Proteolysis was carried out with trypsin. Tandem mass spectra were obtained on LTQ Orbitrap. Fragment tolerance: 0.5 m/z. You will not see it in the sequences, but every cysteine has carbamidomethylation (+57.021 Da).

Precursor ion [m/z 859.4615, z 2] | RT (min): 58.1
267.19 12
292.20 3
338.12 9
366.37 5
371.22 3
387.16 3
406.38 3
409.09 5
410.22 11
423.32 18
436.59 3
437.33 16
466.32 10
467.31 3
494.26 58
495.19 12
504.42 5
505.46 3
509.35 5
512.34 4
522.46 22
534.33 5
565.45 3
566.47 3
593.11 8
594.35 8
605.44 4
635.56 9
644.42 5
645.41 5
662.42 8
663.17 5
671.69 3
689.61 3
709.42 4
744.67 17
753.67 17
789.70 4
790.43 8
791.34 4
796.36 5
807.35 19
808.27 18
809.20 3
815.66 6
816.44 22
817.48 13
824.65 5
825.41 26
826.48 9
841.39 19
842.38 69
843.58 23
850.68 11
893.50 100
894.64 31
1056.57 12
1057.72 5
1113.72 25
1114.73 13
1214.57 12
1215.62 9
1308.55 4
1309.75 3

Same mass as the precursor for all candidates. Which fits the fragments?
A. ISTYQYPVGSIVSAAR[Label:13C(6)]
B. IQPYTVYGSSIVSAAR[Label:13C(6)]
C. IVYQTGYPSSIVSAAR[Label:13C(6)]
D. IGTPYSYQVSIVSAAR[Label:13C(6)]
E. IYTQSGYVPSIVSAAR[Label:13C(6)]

The answer is C. Match counts for b and y ions: 5 for A, 5 for B, 15 for C, 5 for D and 6 for E.

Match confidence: 99%
Fragment assignments:
y4	410.22
y5	509.35
b6-H2O	644.42
b6	662.42
y7	709.42
y14++	753.67
y8	796.36
b7-H2O	807.35
b7	825.41
b7 isotope	826.48
prec-H2O++	850.68
y9	893.50
y9 isotope	894.64
y10	1056.57
y10 isotope	1057.72
y11	1113.72
y11 isotope	1114.73
y12	1214.57
y12 isotope	1215.62
b12	1308.55